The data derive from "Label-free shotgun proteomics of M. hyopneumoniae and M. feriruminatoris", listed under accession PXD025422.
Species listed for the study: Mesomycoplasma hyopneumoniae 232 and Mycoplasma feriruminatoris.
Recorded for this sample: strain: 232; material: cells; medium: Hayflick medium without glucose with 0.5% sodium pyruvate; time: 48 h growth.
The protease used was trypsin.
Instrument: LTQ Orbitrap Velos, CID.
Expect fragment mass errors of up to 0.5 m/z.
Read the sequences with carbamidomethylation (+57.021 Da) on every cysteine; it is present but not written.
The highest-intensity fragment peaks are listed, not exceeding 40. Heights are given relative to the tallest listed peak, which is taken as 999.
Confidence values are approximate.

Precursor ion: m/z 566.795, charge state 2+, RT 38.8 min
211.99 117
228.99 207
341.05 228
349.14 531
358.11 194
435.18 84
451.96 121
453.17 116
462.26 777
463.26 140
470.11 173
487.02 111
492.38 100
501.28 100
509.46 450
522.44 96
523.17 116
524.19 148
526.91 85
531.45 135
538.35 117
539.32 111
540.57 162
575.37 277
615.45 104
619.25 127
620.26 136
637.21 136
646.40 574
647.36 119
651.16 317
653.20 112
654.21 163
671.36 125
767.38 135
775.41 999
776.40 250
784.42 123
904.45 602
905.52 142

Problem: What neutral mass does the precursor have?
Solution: The value is 1131.575 Da, the product of (m/z − 1.00728) and 2.

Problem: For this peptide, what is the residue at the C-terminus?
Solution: Lysine, K.

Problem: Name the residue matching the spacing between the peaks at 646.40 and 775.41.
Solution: The gap amounts to 129.01; the matching residue is glutamate (E) at residue mass 129.04.

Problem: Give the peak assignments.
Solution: {"349.14": "y3", "462.26": "y4", "575.37": "y5", "646.40": "y6", "775.41": "y7", "904.45": "y8", "228.99": "b2", "358.11": "b3", "487.02": "b4", "671.36": "b6", "784.42": "b7", "211.99": "b2-NH3", "341.05": "b3-NH3", "470.11": "b4-NH3", "653.20": "b6-H2O", "654.21": "b6-NH3", "767.38": "b7-NH3", "463.26": "y4 13C", "647.36": "y6 13C", "776.40": "y7 13C", "905.52": "y8 13C"}

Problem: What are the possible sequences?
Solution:
1. NNEEAIITTK (confidence 99%)

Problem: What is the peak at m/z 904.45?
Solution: m/z 904.45 corresponds to y8, i.e. the last 8 residues (EEAIITTK), charge 1+.

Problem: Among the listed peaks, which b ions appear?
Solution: b2, b3, b4, b6 and b7.